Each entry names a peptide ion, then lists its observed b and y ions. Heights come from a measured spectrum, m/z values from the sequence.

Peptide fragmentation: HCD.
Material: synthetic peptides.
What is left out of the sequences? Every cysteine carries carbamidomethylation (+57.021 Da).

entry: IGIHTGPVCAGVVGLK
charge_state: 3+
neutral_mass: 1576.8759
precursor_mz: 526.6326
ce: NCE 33
mass	Rel. Int.	ion
147.113	15.3	y1
171.113	4.9	b2
260.197	8.1	y2
290.166	6.2	b6^2
317.218	37.8	y3
322.211	2.4	y7^2
338.692	11.4	b7^2
388.227	6.5	b8^2
402.226	15.7	y8^2
416.287	40.7	y4
421.256	8.5	b4
468.242	5.0	b9^2
500.286	1.6	y10^2
515.355	11.7	y5
522.303	8.4	b5
532.271	3.1	b11^2
572.377	96.6	y6
579.321	40.0	y12^2
579.325	40.0	b6
581.805	1.0	b12^2
643.414	100.0	y7
647.850	5.7	y13^2
676.378	7.5	b7
704.392	1.6	y14^2
732.903	13.1	y15^2
775.446	66.5	b8
803.444	77.9	y8
902.513	6.7	y9
935.477	7.6	b9
999.566	2.6	y10
1056.587	3.7	y11
1063.535	5.0	b11
1157.635	4.8	y12
1162.604	1.1	b12

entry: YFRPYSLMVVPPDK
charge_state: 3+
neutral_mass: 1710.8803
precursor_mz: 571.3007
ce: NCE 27
mass	Rel. Int.	ion
147.113	5.2	y1
228.626	4.8	y4^2
278.160	2.9	y5^2
311.139	1.2	b2
359.193	8.8	y3
393.215	3.7	y7^2
407.698	4.9	b6^2
456.245	100.0	y4
464.240	11.5	b7^2
467.240	2.3	b3
529.760	10.6	b8^2
555.314	34.1	y5
579.294	5.5	b9^2
628.828	1.6	b10^2
654.382	27.9	y6
701.382	3.2	y12^2
727.356	3.5	b5
774.916	2.8	y13^2
785.423	17.9	y7
814.388	19.9	b6
898.507	1.5	y8
927.472	51.7	b7
1058.513	27.1	b8
1157.581	13.4	b9
1256.650	1.3	b10

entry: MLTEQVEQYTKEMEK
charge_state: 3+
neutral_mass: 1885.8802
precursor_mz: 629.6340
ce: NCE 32
mass	Rel. Int.	ion
147.113	17.5	y1
245.132	34.2	b2
276.155	9.3	y2
346.180	8.7	b3
383.194	1.4	y6^2
407.196	13.3	y3
464.726	3.5	y7^2
475.222	1.3	b4
528.755	3.9	y8^2
536.238	13.7	y4
593.276	9.1	y9^2
603.281	2.6	b5
642.811	13.0	y10^2
664.333	11.9	y5
702.349	1.2	b6
706.840	24.5	y11^2
740.853	0.9	b12^2
765.381	21.4	y6
771.361	25.3	y12^2
821.885	100.0	y13^2
878.427	30.1	y14^2
928.444	25.5	y7
1056.503	17.6	y8
1185.546	33.4	y9
1284.614	15.2	y10
1412.673	4.0	y11

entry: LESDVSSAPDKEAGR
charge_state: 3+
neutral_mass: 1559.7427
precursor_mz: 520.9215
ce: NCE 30
mass	Rel. Int.	ion
175.119	2.1	y1
243.134	21.9	b2
303.178	2.1	y3
330.166	0.9	b3
386.701	3.4	y7^2
422.220	2.8	y8^2
432.220	1.9	y4
445.193	1.4	b4
465.736	2.9	y9^2
509.252	19.3	y10^2
558.786	12.9	y11^2
560.315	2.2	y5
616.299	10.3	y12^2
659.815	100.0	y13^2
724.337	27.1	y14^2
772.395	11.6	y7
843.432	2.7	y8
930.464	2.4	y9
1017.496	4.0	y10

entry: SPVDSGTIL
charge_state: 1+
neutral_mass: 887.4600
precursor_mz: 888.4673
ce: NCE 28
mass	Rel. Int.	ion
185.092	22.8	b2
284.160	30.9	b3
399.187	92.2	b4
486.219	52.3	b5
543.241	43.7	b6
644.289	100.0	b7
757.373	72.9	b8
801.435	8.7	y8

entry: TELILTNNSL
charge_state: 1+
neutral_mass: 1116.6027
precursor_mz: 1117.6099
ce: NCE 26
mass	Rel. Int.	ion
231.098	13.4	b2
333.177	8.1	y3
344.182	73.6	b3
447.220	13.5	y4
457.266	100.0	b4
548.267	53.4	y5
570.350	44.0	b5
661.352	68.1	y6
671.397	30.6	b6
774.436	17.0	y7
785.440	9.7	b7
887.520	12.1	y8
899.483	26.3	b8
986.515	32.6	b9

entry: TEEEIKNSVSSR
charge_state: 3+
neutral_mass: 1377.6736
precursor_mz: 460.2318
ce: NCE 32
mass	Rel. Int.	ion
175.119	82.7	y1
231.098	66.1	b2
262.151	22.5	y2
349.183	89.6	y3
389.214	29.5	y7^2
535.283	37.7	y5
574.799	69.4	y10^2
639.320	51.6	y11^2
649.326	100.0	y6
777.421	43.5	y7

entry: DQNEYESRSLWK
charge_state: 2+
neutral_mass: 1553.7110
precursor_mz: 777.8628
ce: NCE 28
mass	Rel. Int.	ion
147.113	56.6	y1
244.093	95.6	b2
333.192	95.8	y2
358.136	21.7	b3
446.276	8.3	y3
487.178	32.3	b4
533.308	12.7	y4
534.777	7.6	y8^2
555.228	10.9	b9^2
599.299	8.0	y9^2
650.242	5.6	b5
656.320	59.4	y10^2
689.409	8.4	y5
704.810	12.4	b11^2
720.349	100.0	y11^2
776.441	46.7	y6
905.484	45.7	y7
1022.417	9.1	b8
1068.547	73.5	y8
1109.449	10.6	b9
1197.590	27.9	y9
1222.533	76.4	b10
1311.633	38.3	y10
1408.613	25.9	b11